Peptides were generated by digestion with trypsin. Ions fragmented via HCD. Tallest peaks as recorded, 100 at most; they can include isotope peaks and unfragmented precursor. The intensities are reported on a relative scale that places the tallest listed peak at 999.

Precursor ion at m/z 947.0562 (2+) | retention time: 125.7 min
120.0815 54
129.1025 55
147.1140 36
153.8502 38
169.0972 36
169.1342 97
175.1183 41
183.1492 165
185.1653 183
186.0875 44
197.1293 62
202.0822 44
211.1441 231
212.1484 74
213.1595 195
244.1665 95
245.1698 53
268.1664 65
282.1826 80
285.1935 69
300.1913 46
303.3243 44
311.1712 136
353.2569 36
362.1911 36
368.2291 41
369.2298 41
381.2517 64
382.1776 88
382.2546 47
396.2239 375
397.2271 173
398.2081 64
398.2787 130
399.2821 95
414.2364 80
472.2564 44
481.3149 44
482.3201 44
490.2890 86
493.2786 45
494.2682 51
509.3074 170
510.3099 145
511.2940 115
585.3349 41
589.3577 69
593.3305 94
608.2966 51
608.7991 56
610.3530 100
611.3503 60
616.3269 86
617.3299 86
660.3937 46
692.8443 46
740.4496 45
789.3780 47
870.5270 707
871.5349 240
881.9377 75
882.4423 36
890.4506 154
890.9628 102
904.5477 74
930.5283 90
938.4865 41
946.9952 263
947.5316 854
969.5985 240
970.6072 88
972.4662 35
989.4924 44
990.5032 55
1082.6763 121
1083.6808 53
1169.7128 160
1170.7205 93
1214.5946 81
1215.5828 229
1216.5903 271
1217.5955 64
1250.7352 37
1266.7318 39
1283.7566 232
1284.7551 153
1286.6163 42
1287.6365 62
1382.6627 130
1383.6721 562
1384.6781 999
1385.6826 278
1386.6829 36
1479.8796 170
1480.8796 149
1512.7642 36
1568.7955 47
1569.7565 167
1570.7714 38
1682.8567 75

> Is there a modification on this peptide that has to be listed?
No, none to report.

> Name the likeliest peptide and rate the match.
VISNPVNSLVPIAVETLK
Posterior probability: 99%
Alternatives: none close

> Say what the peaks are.
y1-H2O+ 129.1025 | y1+ 147.1140 | a2+ 185.1653 | b2+ 213.1595 | b3-H2O+ 282.1826 | b3+ 300.1913 | int NPV 311.1712 | int VPIA 381.2517 | b4-H2O+ 396.2239 | b4-H2O+ iso1 397.2271 | b4+ 414.2364 | y4+ 490.2890 | b5-H2O+ 493.2786 | b5-NH3+ 494.2682 | b5+ 511.2940 | y5+ 589.3577 | b6-NH3+ 593.3305 | b6+ 610.3530 | y6+ 660.3937 | y14++ 740.4496 | y8+ 870.5270 | y8+ iso1 871.5349 | y9+ 969.5985 | y9+ iso1 970.6072 | y10+ 1082.6763 | y10+ iso1 1083.6808 | y11+ 1169.7128 | y11+ iso1 1170.7205 | y12-NH3+ 1266.7318 | y12+ 1283.7566 | y12+ iso1 1284.7551 | y14+ 1479.8796 | y14+ iso1 1480.8796

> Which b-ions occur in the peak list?
b2, b3, b4, b5 and b6.

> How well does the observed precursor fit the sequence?
The theoretical m/z is 947.0564, which gives an error of -0.2 ppm.

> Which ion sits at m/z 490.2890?
The annotation at m/z 490.2890 is y4+, which stands for the last 4 residues (ETLK), charge 1+.